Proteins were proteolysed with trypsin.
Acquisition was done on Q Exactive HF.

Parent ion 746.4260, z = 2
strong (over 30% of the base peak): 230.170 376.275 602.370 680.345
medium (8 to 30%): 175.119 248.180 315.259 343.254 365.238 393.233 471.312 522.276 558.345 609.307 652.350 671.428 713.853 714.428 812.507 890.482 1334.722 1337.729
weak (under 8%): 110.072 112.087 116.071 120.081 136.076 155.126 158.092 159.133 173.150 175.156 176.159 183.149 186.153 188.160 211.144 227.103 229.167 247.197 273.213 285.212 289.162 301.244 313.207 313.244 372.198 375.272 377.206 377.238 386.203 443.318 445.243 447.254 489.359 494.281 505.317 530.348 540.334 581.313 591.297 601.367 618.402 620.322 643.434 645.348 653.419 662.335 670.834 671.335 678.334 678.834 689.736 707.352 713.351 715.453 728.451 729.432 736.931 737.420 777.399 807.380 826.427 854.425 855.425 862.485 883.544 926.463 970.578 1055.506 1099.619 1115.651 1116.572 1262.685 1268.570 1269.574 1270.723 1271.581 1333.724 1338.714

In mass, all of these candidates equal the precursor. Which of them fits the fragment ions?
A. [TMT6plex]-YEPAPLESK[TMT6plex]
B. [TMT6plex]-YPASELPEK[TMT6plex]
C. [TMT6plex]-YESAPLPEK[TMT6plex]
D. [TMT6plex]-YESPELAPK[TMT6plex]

Answer: C, [TMT6plex]-YESAPLPEK[TMT6plex].

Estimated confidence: secure
Ions assigned:
mz,ion
136.076,imm Y
230.170,intact tag
365.238,a1
376.275,y1
393.233,b1
494.281,a2
505.317,y2
522.276,b2
581.313,a3
591.297,b3-H2O
602.370,y3
609.307,b3
652.350,a4
662.335,b4-H2O
680.345,b4
715.453,y4
737.420,p-H2O++
777.399,b5
812.507,y5
862.485,a6
883.544,y6
890.482,b6
970.578,y7
1099.619,y8
1116.572,b8